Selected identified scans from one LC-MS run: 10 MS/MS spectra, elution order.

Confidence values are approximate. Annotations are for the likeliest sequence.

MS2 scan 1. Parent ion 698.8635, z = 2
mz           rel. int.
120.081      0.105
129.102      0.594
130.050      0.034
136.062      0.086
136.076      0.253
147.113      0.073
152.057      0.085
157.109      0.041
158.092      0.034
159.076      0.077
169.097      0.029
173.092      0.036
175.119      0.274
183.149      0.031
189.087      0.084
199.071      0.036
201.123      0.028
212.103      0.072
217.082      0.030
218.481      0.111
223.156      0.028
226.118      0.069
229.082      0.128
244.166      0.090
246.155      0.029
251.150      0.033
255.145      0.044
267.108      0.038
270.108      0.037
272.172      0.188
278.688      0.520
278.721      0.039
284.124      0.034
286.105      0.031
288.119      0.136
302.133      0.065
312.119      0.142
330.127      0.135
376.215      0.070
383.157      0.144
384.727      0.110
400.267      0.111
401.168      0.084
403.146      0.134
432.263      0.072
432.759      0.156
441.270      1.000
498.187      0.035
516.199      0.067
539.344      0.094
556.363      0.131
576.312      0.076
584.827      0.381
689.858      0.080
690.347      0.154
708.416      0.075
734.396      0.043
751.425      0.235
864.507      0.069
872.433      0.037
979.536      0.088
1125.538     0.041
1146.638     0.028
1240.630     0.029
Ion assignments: 175.119 = y1; 272.172 = y2; 400.267 = y3; 556.363 = y4; 384.727 = y6^2; 441.270 = y7^2; 584.827 = y10^2; 229.082 = b2; 330.127 = b3; 401.168 = b4; 516.199 = b5; 1125.538 = b10; 157.109 = y1-H2O; 158.092 = y1-NH3; 255.145 = y2-NH3; 539.344 = y4-NH3; 751.425 = y6-NH3; 376.215 = y6-NH3^2; 864.507 = y7-NH3; 432.263 = y7-H2O^2; 432.759 = y7-NH3^2; 979.536 = y8-NH3; 576.312 = y10-NH3^2; 312.119 = b3-H2O; 383.157 = b4-H2O; 498.187 = b5-H2O; 302.133 = a3; 689.858 = precursor-H2O^2; 690.347 = precursor-NH3^2; 173.092 = TA internal; 189.087 = DT-CO internal; 199.071 = DT-H2O internal; 217.082 = DT internal; 270.108 = DTA-H2O internal; 288.119 = DTA internal; 403.146 = DTAD internal
Peptide call: [Acetyl]-ADTADLPDRKPR
ID confidence: confident, 99%
Lower-ranked matches: none close
PTMs: acetylation on the N-terminus
Neutral mass: 1395.712 Da
Stretches of unproven order: A1-D2, P7-D8

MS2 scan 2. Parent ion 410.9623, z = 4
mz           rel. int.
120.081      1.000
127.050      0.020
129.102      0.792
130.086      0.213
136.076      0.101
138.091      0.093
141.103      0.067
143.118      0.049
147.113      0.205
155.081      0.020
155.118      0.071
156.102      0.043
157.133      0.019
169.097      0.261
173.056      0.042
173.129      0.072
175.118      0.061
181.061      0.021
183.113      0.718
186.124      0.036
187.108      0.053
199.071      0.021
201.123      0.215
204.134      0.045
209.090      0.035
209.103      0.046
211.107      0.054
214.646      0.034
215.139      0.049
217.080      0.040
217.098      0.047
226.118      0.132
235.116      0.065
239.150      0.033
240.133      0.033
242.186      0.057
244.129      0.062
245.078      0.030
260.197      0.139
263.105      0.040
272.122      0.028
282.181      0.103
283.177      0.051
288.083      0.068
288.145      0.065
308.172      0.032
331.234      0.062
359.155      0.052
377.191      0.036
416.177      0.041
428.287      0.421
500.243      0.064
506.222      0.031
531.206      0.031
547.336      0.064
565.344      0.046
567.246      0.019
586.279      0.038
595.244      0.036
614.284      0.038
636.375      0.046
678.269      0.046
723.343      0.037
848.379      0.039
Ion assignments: 147.113 = y1; 260.197 = y2; 331.234 = y3; 428.287 = y4; 214.646 = y4^2; 565.344 = y5; 283.177 = y5^2; 636.375 = y6; 129.102 = y1-H2O; 130.086 = y1-NH3; 242.186 = y2-H2O; 211.107 = b2-H2O; 359.155 = b6-NH3^2; 201.123 = a2; 272.122 = GDV internal; 282.181 = PAI internal; 288.083 = DGD internal; 308.172 = VAH internal; 377.191 = AHPA internal; 416.177 = DKDG internal; 506.222 = FDKD internal; 120.081 = F immonium
Peptide call: EVFDKDGDVAHPAIK
ID confidence: probable, 90%
Lower-ranked matches: none close
PTMs: none
Neutral mass: 1639.820 Da
Stretches of unproven order: E1-V9

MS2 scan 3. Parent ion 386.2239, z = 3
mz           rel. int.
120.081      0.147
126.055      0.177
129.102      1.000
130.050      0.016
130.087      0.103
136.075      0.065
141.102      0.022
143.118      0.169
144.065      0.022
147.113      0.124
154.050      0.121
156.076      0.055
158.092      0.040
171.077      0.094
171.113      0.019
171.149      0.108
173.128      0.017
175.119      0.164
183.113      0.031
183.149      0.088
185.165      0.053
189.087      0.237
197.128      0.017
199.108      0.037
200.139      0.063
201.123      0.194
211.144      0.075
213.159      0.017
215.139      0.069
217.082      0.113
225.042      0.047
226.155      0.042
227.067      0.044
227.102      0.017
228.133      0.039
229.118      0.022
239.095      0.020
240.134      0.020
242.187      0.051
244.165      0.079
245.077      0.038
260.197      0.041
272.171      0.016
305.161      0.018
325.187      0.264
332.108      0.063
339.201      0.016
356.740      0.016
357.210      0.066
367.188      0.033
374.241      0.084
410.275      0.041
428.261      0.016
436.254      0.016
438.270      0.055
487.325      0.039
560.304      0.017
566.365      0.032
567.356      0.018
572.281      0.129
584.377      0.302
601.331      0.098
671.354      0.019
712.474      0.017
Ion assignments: 147.113 = y1; 260.197 = y2; 374.241 = y3; 487.325 = y4; 244.165 = y4^2; 584.377 = y5; 712.474 = y6; 356.740 = y6^2; 217.082 = b2; 332.108 = b3; 129.102 = y1-H2O; 130.087 = y1-NH3; 242.187 = y2-H2O; 357.210 = y3-NH3; 567.356 = y5-NH3; 189.087 = a2; 325.187 = PLN internal; 438.270 = PLNL internal
Peptide call: SEDLKPLNLK
ID confidence: confident, 99%
Lower-ranked matches: none close
PTMs: none
Neutral mass: 1155.650 Da
Stretches of unproven order: S1-E2

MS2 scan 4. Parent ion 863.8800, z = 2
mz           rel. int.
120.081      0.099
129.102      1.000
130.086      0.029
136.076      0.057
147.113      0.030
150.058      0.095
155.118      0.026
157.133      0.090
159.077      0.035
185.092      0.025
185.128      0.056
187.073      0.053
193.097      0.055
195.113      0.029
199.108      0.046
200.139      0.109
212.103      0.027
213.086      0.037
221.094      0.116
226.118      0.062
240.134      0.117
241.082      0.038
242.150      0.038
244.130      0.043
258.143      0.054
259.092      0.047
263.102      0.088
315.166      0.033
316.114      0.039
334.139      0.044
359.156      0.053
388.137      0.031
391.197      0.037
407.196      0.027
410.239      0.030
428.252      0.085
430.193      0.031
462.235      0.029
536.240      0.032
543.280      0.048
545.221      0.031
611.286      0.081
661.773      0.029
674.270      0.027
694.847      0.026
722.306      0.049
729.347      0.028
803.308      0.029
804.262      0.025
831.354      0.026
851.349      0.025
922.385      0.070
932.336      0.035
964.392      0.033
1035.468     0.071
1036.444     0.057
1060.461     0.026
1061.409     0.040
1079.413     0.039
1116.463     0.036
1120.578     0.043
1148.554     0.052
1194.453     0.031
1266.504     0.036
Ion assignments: 150.058 = y1; 221.094 = y2; 611.286 = y5; 185.128 = b2; 428.252 = b4; 543.280 = b5; 729.347 = b7; 1116.463 = b10; 722.306 = y6-H2O; 851.349 = y7-H2O; 410.239 = b4-H2O; 157.133 = a2; 315.166 = AKD internal; 316.114 = GEE internal; 334.139 = FDA internal; 359.156 = KDD internal; 388.137 = EEE internal; 391.197 = KFD internal; 430.193 = AKDD internal; 462.235 = KFDA internal; 120.081 = F immonium
Peptide call: LAKDDGEEEEKFDAM
ID confidence: confident, 99%
Lower-ranked matches: none close
PTMs: none
Neutral mass: 1725.745 Da
Stretches of unproven order: L1-A2, K3-D4, G6-E7, K11-D13

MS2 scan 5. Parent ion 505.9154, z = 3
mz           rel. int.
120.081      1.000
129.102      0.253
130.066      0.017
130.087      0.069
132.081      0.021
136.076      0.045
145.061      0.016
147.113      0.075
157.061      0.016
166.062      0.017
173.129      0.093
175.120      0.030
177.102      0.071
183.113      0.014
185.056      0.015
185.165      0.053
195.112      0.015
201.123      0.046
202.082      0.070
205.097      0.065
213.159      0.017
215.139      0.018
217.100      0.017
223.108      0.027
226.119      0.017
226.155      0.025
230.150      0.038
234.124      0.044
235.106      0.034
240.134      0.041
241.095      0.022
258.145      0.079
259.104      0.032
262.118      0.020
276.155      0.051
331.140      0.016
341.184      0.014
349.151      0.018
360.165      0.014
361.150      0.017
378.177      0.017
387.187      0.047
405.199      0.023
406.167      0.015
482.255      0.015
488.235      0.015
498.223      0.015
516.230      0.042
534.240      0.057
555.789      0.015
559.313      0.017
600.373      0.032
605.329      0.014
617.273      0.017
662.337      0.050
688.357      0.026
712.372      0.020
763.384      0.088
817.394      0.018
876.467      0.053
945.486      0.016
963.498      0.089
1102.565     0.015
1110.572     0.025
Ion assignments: 147.113 = y1; 276.155 = y2; 405.199 = y3; 534.240 = y4; 662.337 = y5; 763.384 = y6; 876.467 = y7; 963.498 = y8; 482.255 = y8^2; 1110.572 = y9; 555.789 = y9^2; 205.097 = b2; 129.102 = y1-H2O; 130.087 = y1-NH3; 258.145 = y2-H2O; 130.066 = y2-NH3^2; 387.187 = y3-H2O; 516.230 = y4-H2O; 945.486 = y8-H2O; 177.102 = a2; 145.061 = GS internal; 173.129 = SL-CO internal; 183.113 = SL-H2O internal; 201.123 = SL internal; 202.082 = SN internal; 215.139 = LT internal; 230.150 = TK internal; 234.124 = NF-CO internal; 235.106 = FS internal; 241.095 = GSN-H2O internal; 259.104 = GSN internal; 262.118 = NF internal; 331.140 = SNF-H2O internal; 349.151 = SNF internal; 488.235 = TKEE internal; 120.081 = F immonium
Peptide call: FGSNFSLTKEEEK
ID confidence: confident, 99%
Lower-ranked matches: none close
PTMs: none
Neutral mass: 1514.724 Da
Stretches of unproven order: F1-G2, S3-N4

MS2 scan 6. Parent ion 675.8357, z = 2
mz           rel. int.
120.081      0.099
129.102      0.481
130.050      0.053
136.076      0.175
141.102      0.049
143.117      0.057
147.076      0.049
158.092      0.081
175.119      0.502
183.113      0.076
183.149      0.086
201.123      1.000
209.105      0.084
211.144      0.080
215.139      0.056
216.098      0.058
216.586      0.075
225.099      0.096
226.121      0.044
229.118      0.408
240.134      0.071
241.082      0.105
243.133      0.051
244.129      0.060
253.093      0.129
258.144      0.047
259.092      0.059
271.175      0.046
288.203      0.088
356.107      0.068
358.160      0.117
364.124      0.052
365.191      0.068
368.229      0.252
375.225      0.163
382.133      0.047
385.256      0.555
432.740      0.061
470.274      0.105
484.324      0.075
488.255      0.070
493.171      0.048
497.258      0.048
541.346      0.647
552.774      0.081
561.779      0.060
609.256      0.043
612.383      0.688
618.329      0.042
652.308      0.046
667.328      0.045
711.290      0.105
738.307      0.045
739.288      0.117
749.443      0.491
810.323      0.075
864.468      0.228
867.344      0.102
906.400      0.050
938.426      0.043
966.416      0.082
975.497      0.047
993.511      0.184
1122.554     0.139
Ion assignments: 175.119 = y1; 288.203 = y2; 385.256 = y3; 484.324 = y4; 541.346 = y5; 612.383 = y6; 749.443 = y7; 375.225 = y7^2; 864.468 = y8; 432.740 = y8^2; 993.511 = y9; 497.258 = y9^2; 1122.554 = y10; 561.779 = y10^2; 618.329 = y11^2; 229.118 = b2; 358.160 = b3; 739.288 = b6; 810.323 = b7; 867.344 = b8; 966.416 = b9; 158.092 = y1-NH3; 271.175 = y2-NH3; 368.229 = y3-NH3; 975.497 = y9-H2O; 488.255 = y9-H2O^2; 552.774 = y10-H2O^2; 201.123 = a2; 711.290 = a6; 938.426 = a9; 667.328 = precursor-NH3^2; 183.149 = PL-CO internal; 209.105 = HA internal; 211.144 = PL internal; 215.139 = LE-CO internal; 225.099 = DH-CO internal; 241.082 = EE-H2O internal; 243.133 = LE internal; 253.093 = DH internal; 259.092 = EE internal; 364.124 = EDH-H2O internal; 365.191 = HAGV internal; 382.133 = EDH internal
Peptide call: DLEEDHAGVPLR
ID confidence: confident, 99%
Lower-ranked matches: none close
PTMs: none
Neutral mass: 1349.657 Da
Stretches of unproven order: none

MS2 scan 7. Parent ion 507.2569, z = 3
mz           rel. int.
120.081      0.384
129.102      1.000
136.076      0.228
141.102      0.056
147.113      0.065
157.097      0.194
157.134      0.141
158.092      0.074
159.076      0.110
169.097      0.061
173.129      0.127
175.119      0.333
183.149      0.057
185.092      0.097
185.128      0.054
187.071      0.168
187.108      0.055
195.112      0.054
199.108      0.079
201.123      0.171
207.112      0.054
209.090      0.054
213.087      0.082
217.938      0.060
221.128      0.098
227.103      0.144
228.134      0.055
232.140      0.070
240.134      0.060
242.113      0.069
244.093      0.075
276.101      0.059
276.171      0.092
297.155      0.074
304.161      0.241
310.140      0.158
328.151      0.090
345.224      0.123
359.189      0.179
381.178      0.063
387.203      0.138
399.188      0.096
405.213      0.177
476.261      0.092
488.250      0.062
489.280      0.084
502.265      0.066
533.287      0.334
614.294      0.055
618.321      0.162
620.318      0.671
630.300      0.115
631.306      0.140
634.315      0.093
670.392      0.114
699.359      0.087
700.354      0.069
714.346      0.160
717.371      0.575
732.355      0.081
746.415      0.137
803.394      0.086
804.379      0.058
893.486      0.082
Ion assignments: 175.119 = y1; 232.140 = y2; 345.224 = y3; 476.261 = y4; 533.287 = y5; 620.318 = y6; 717.371 = y7; 359.189 = y7^2; 276.171 = b2; 405.213 = b3; 502.265 = b4; 631.306 = b5; 732.355 = b6; 803.394 = b7; 158.092 = y1-NH3; 699.359 = y7-H2O; 387.203 = b3-H2O; 714.346 = b6-H2O; 141.102 = AP-CO internal; 157.097 = PS-CO internal; 169.097 = AP internal; 185.092 = PS internal; 199.108 = EP-CO internal; 227.103 = EP internal; 242.113 = PSG internal; 276.101 = SGM internal; 310.140 = PET-H2O internal; 328.151 = PET internal; 399.188 = PETA internal; 120.081 = F immonium
Peptide call: KFEPETAPSGMLGR
ID confidence: confident, 99%
Lower-ranked matches: none close
PTMs: none
Neutral mass: 1518.749 Da
Stretches of unproven order: K1-F2

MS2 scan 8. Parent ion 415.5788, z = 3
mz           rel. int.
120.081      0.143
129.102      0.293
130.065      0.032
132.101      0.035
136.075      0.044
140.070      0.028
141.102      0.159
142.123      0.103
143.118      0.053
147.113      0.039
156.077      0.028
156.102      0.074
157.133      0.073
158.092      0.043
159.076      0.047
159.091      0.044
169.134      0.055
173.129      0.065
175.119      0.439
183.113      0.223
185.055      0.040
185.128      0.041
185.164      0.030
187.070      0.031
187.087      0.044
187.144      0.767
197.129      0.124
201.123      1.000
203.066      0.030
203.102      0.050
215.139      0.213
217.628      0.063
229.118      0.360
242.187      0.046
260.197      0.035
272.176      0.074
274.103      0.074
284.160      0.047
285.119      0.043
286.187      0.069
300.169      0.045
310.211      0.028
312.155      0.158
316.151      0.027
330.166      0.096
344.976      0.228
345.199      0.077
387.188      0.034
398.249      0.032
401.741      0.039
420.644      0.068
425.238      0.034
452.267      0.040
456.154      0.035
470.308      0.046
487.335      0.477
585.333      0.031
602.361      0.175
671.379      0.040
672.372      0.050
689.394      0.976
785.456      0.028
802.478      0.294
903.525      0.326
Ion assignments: 175.119 = y1; 487.335 = y4; 602.361 = y5; 689.394 = y6; 345.199 = y6^2; 802.478 = y7; 401.741 = y7^2; 903.525 = y8; 452.267 = y8^2; 229.118 = b2; 158.092 = y1-NH3; 286.187 = y2-NH3; 470.308 = y4-NH3; 585.333 = y5-NH3; 671.379 = y6-H2O; 672.372 = y6-NH3; 785.456 = y7-NH3; 425.238 = b4-H2O; 201.123 = a2; 157.133 = AL-CO internal; 159.076 = DA-CO internal; 185.055 = SD-H2O internal; 185.128 = AL internal; 187.070 = DA internal; 187.144 = IT-CO internal; 197.129 = IT-H2O internal; 203.066 = SD internal; 215.139 = IT internal; 242.187 = LK internal; 274.103 = SDA internal; 312.155 = DIT-H2O internal; 316.151 = ISD internal; 330.166 = DIT internal; 387.188 = ISDA internal
Peptide call: IDITISDALKR
ID confidence: confident, 99%
Lower-ranked matches: none close
PTMs: none
Neutral mass: 1243.715 Da
Stretches of unproven order: I1-D2, A8-K10

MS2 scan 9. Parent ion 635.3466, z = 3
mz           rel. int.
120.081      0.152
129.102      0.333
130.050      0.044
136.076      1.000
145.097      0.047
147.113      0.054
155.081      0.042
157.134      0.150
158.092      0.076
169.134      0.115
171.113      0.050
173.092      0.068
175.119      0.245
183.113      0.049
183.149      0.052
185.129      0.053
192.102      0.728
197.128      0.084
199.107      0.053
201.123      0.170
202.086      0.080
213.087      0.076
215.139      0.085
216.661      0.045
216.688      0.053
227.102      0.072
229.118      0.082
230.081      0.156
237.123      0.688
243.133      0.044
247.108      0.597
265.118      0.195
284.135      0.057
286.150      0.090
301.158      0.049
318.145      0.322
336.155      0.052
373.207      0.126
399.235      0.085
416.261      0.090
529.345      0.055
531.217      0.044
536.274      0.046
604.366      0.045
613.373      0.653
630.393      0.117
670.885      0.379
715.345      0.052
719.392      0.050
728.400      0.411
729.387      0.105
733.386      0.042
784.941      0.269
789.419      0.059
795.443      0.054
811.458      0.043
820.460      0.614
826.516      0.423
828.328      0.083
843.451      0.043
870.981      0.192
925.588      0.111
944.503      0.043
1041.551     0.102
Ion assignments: 175.119 = y1; 416.261 = y4; 529.345 = y5; 630.393 = y6; 826.516 = y8; 925.588 = y9; 613.373 = y12^2; 670.885 = y13^2; 728.400 = y14^2; 784.941 = y15^2; 820.460 = y16^2; 870.981 = y17^2; 265.118 = b2; 336.155 = b3; 158.092 = y1-NH3; 286.150 = y3-NH3; 399.235 = y4-NH3; 604.366 = y12-H2O^2; 719.392 = y14-H2O^2; 811.458 = y16-H2O^2; 247.108 = b2-H2O; 318.145 = b3-H2O; 237.123 = a2; 145.097 = TA-CO internal; 155.081 = TA-H2O internal; 157.134 = AI-CO internal; 169.134 = VP-CO internal; 171.113 = IG internal; 173.092 = TA internal; 183.113 = VT-H2O internal; 185.129 = AI internal; 197.128 = VP internal; 201.123 = VT internal; 215.139 = TI internal; 229.118 = ID internal; 136.076 = Y immonium
Peptide call: YTAIDDSGRVPVTIIGAR
ID confidence: confident, 99%
Lower-ranked matches: none close
PTMs: none
Neutral mass: 1903.018 Da
Stretches of unproven order: S7-R9, P11-V12, I15-A17

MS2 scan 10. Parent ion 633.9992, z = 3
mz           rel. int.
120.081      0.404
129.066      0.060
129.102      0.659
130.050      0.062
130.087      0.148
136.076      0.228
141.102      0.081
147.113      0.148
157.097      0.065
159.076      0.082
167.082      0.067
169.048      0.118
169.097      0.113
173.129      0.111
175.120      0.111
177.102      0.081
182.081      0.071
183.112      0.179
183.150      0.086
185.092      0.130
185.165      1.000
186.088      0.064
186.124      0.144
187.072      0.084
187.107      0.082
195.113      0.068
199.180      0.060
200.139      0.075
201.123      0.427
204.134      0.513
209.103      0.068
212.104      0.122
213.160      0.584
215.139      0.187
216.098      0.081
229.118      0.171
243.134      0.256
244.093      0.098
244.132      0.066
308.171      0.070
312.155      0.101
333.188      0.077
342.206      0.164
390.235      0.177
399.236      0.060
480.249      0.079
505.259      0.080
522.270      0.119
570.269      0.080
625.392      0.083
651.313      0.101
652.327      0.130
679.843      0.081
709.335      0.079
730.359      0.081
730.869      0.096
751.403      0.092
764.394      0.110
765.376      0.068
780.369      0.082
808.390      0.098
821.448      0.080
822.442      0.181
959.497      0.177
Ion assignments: 147.113 = y1; 204.134 = y2; 390.235 = y4; 505.259 = y5; 652.327 = y6; 751.403 = y7; 822.442 = y8; 959.497 = y9; 480.249 = y9^2; 679.843 = y14^2; 730.359 = y15^2; 213.160 = b2; 342.206 = b3; 129.102 = y1-H2O; 130.087 = y1-NH3; 186.124 = y2-H2O; 187.107 = y2-NH3; 244.132 = y5-H2O^2; 185.165 = a2; 157.097 = GV internal; 159.076 = TG internal; 173.129 = VT-CO internal; 183.112 = VT-H2O internal; 187.072 = GE internal; 201.123 = VT internal; 209.103 = HA internal; 215.139 = LE-CO internal; 216.098 = TGG internal; 229.118 = EV internal; 243.134 = LE internal; 244.093 = GGE internal; 308.171 = VHA internal; 120.081 = F immonium
Peptide call: VLEVTGGEGVHAVFDSVGK
ID confidence: confident, 99%
Lower-ranked matches: none close
PTMs: none
Neutral mass: 1898.976 Da
Stretches of unproven order: V1-L2, G6-V10, S16-V17

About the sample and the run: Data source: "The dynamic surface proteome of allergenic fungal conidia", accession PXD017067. The sample: organism: Alternaria alternata; material: resting conidia. Cleavage enzyme: trypsin. The instrument in this experiment was Q Exactive.